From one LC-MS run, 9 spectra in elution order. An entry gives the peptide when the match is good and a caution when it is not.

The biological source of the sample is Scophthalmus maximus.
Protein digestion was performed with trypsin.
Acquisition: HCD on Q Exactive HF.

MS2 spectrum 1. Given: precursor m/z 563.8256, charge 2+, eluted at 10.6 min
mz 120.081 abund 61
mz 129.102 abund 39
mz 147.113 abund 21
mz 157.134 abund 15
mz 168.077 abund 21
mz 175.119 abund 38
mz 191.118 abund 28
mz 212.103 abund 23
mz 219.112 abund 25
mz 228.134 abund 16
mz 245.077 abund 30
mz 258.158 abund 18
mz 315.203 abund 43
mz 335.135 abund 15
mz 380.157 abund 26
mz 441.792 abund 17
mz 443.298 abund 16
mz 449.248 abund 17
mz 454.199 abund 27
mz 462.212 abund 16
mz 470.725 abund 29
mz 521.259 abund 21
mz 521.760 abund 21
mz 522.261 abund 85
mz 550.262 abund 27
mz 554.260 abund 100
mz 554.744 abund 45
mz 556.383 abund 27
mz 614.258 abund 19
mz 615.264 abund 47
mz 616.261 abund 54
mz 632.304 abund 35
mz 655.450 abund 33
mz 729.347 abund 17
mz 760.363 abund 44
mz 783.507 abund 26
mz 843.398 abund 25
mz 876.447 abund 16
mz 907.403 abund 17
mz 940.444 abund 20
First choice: EDVRAKRPR - toss-up, 50%
Interpreted peaks:
| m/z | ion |
|---|---|
| 175.119 | y1 |
| 783.507 | y6 |
| 441.792 | y7^2 |
| 245.077 | b2 |
| 554.260 | b5-NH3 |

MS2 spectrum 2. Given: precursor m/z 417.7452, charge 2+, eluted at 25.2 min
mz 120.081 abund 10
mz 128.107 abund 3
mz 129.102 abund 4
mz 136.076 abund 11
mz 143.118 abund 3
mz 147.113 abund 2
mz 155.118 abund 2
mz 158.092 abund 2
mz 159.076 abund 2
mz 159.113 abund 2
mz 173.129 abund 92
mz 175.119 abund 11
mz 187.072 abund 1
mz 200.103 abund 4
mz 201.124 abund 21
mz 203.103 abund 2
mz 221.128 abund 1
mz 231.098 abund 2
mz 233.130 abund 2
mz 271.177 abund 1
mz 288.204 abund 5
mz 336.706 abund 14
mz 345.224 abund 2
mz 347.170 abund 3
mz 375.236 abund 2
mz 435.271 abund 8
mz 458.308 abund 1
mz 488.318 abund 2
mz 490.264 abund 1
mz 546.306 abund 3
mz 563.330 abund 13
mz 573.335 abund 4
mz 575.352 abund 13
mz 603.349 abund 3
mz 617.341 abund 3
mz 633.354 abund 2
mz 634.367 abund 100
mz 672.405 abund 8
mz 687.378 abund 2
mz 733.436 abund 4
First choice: TVAQFLR - very likely, 95%
Mass error: -0.1 ppm
Intensity explained: 75%
Stretches of unproven order: none
Interpreted peaks:
| m/z | ion |
|---|---|
| 175.119 | y1 |
| 288.204 | y2 |
| 435.271 | y3 |
| 563.330 | y4 |
| 634.367 | y5 |
| 733.436 | y6 |
| 201.124 | b2 |
| 158.092 | y1-NH3 |
| 271.177 | y2-NH3 |
| 546.306 | y4-NH3 |
| 617.341 | y5-NH3 |
| 173.129 | a2 |
| 200.103 | int(AQ) |
| 347.170 | int(AQF) |
| 120.081 | imm F |
Probably co-isolated: YPSILSR [z=2] - y3 375.236, y4 488.318, y5 575.352, y6 672.405

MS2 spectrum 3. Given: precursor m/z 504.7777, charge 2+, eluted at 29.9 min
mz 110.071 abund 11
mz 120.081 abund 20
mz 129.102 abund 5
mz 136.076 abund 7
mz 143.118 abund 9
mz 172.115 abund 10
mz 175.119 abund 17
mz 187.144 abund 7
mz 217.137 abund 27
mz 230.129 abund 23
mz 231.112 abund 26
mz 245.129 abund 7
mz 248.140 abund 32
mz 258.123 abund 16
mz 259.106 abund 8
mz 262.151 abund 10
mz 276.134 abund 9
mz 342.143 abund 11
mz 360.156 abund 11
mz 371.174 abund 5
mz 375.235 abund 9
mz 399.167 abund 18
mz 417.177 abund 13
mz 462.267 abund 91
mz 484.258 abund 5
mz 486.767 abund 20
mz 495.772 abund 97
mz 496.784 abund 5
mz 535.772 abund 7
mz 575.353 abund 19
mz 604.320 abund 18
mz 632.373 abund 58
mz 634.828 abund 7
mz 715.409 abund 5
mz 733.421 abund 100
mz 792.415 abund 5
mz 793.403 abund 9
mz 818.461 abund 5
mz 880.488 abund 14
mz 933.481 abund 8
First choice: KM(ox)TELKSR - likely, 65%
Interpreted peaks:
| m/z | ion |
|---|---|
| 175.119 | y1 |
| 262.151 | y2 |
| 632.373 | y5 |
| 733.421 | y6 |
| 715.409 | y6-H2O |
| 360.156 | b3-NH3 |
| 248.140 | a2 |
| 495.772 | precursor-H2O^2 |

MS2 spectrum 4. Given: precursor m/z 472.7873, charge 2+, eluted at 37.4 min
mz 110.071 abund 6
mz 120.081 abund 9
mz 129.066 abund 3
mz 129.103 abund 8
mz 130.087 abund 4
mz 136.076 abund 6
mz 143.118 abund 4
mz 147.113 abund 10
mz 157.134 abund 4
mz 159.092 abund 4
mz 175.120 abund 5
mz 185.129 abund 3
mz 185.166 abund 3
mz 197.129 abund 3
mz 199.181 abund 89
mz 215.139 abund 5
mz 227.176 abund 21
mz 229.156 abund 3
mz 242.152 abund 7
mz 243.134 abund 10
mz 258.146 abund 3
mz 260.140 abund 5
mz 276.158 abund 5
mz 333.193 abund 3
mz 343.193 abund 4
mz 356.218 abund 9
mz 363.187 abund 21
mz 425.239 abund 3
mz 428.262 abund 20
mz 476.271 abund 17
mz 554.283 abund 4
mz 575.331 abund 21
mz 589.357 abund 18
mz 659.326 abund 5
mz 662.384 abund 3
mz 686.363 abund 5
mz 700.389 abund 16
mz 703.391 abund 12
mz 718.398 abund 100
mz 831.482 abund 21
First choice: LIEILSEK - near certain, 98%
Mass error: +1.1 ppm
Intensity explained: 71%
Stretches of unproven order: none
Interpreted peaks:
| m/z | ion |
|---|---|
| 147.113 | y1 |
| 276.158 | y2 |
| 363.187 | y3 |
| 476.271 | y4 |
| 589.357 | y5 |
| 718.398 | y6 |
| 831.482 | y7 |
| 227.176 | b2 |
| 356.218 | b3 |
| 129.103 | y1-H2O |
| 130.087 | y1-NH3 |
| 258.146 | y2-H2O |
| 700.389 | y6-H2O |
| 199.181 | a2 |
| 215.139 | int(IE-CO) |
| 243.134 | int(IE) |

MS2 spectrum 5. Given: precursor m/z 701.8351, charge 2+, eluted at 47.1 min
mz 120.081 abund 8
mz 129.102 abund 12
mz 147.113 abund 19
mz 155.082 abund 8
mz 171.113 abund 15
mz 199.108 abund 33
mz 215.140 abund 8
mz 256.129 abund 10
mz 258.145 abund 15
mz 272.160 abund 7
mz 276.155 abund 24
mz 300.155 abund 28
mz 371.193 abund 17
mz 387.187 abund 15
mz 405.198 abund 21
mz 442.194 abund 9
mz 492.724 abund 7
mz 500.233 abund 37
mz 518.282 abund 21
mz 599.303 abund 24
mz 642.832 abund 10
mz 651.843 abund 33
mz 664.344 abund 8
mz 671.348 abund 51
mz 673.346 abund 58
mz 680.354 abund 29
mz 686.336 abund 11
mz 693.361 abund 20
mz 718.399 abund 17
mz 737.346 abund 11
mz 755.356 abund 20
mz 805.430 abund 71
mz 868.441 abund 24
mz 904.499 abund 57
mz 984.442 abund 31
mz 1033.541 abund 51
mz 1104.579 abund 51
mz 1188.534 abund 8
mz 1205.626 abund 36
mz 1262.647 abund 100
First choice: ITGFPADFYSER - toss-up, 45%
Interpreted peaks:
| m/z | ion |
|---|---|
| 984.442 | y8 |
| 492.724 | y8^2 |
| 1188.534 | y10 |
| 215.140 | b2 |
| 272.160 | b3 |
| 120.081 | imm F |

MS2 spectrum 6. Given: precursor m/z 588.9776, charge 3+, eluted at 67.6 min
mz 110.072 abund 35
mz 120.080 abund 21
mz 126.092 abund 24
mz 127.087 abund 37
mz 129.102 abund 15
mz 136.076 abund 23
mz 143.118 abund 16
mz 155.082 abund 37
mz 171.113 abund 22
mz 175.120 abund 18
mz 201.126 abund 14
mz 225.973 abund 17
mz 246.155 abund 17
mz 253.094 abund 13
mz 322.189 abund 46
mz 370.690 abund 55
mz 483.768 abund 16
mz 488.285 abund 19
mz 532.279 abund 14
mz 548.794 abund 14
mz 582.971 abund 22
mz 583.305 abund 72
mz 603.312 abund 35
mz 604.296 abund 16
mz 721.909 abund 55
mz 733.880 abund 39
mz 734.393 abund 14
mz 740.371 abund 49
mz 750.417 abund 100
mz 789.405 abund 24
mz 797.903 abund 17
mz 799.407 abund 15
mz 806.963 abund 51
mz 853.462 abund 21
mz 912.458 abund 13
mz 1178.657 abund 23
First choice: unassigned

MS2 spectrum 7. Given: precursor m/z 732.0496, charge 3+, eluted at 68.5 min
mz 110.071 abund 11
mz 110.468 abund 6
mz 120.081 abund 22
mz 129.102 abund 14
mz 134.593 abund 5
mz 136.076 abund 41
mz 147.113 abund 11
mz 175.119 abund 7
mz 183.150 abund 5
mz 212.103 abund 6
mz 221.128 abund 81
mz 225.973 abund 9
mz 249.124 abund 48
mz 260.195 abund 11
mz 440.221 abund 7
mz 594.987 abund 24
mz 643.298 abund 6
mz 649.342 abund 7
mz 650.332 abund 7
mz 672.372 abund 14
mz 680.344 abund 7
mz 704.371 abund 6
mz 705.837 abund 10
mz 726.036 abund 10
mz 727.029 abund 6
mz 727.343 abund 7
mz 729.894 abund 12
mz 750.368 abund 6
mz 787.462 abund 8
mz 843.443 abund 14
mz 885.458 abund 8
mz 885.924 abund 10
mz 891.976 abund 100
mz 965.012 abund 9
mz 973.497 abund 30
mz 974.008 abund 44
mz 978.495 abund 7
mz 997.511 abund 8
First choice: TFYPNIDIRPEDVC(cam)TLLK - very likely, 90%
Mass error: +5.9 ppm
Intensity explained: 69%
Stretches of unproven order: T1-F2, N5-I6, I8-L16
Interpreted peaks:
| m/z | ion |
|---|---|
| 147.113 | y1 |
| 260.195 | y2 |
| 672.372 | y11^2 |
| 729.894 | y12^2 |
| 843.443 | y14^2 |
| 891.976 | y15^2 |
| 594.987 | y15^3 |
| 973.497 | y16^2 |
| 649.342 | y16^3 |
| 249.124 | b2 |
| 129.102 | y1-H2O |
| 221.128 | a2 |
| 726.036 | precursor-H2O^3 |
| 212.103 | int(PN) |
| 120.081 | imm F |
| 136.076 | imm Y |

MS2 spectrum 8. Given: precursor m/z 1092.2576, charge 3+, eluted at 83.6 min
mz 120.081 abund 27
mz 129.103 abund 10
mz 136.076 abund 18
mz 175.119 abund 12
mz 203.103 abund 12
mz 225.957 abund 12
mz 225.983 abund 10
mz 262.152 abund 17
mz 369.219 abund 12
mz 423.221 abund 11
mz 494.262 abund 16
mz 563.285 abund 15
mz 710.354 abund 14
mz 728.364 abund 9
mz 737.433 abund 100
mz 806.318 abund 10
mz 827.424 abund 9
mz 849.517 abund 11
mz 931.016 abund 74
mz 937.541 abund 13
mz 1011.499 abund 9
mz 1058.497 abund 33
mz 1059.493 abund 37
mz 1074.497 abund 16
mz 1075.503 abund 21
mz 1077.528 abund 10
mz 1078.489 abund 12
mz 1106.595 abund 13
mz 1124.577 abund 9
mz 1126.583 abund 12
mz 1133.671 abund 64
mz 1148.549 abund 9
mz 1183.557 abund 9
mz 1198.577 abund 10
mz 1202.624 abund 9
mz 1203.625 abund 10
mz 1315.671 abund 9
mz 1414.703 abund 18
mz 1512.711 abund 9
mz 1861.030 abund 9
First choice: SLC(cam)QADMPLTVVVPPEVASFPVTVPPPGTLR - toss-up, 60%
Interpreted peaks:
| m/z | ion |
|---|---|
| 175.119 | y1 |
| 737.433 | y7 |
| 369.219 | y7^2 |
| 937.541 | y9 |
| 1133.671 | y11 |
| 1861.030 | y18 |
| 931.016 | y18^2 |
| 806.318 | b7 |
| 1414.703 | b13 |
| 423.221 | int(VPPE) |
| 494.262 | int(PPEVA) |
| 120.081 | imm F |

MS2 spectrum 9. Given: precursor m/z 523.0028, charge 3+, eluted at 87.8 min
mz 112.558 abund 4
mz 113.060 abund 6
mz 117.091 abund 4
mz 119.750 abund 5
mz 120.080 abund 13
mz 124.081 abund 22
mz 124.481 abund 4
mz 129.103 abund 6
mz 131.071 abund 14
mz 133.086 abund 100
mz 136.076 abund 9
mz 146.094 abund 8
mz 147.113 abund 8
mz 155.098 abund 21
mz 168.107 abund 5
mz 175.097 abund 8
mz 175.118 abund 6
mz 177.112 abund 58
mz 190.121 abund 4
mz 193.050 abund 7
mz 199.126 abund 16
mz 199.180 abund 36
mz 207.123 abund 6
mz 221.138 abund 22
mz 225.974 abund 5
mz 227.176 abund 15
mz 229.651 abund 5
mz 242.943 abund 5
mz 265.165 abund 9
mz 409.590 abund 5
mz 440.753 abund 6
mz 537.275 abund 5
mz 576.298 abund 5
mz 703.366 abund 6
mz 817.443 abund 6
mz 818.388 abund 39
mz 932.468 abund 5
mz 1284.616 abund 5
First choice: unknown